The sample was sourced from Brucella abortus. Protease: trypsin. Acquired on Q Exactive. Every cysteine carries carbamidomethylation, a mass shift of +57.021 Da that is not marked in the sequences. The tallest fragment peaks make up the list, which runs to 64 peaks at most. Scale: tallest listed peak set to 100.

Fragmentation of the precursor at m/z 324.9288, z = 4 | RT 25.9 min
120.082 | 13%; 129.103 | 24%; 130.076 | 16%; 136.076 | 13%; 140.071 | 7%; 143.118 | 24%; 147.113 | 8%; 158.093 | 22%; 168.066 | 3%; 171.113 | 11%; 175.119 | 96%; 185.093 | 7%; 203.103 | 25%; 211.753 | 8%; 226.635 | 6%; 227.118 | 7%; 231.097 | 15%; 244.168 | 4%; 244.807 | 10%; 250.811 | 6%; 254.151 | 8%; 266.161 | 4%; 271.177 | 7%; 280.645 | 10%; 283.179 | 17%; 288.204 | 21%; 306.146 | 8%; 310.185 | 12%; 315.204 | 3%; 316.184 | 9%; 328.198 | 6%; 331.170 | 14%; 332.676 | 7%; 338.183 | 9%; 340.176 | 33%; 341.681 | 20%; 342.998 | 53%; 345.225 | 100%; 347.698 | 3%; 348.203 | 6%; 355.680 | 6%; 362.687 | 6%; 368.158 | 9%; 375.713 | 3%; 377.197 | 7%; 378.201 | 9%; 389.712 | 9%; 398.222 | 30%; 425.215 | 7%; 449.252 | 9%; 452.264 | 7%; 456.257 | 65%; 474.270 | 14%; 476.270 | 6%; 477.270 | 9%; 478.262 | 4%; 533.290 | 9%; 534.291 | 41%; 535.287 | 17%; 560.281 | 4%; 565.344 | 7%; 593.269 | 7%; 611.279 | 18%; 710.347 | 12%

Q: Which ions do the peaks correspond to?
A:
ion	m/z
y1	175.12
y2	288.20
y3	345.23
y4	474.27
b2	231.10
b3	368.16
b5	611.28
b5(2+)	306.15
b6	710.35
b6(2+)	355.68
y1-17	158.09
y2-17	271.18
y3-17	328.20
y4-18	456.26
b5-18	593.27
a2	203.10
int(GI-28)	143.12
int(GI)	171.11
int(HK)	266.16

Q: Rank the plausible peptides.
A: TEHKDVLEGIR [99%]

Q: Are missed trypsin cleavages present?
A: Uncut after K4; total 1.

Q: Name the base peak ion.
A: Peak m/z 345.225 -> y3: the last 3 residues (GIR), charge 1+.

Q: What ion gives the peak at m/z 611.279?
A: m/z 611.279 corresponds to b5, i.e. the first 5 residues (TEHKD), charge 1+.

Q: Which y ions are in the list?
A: y1, y2, y3 and y4.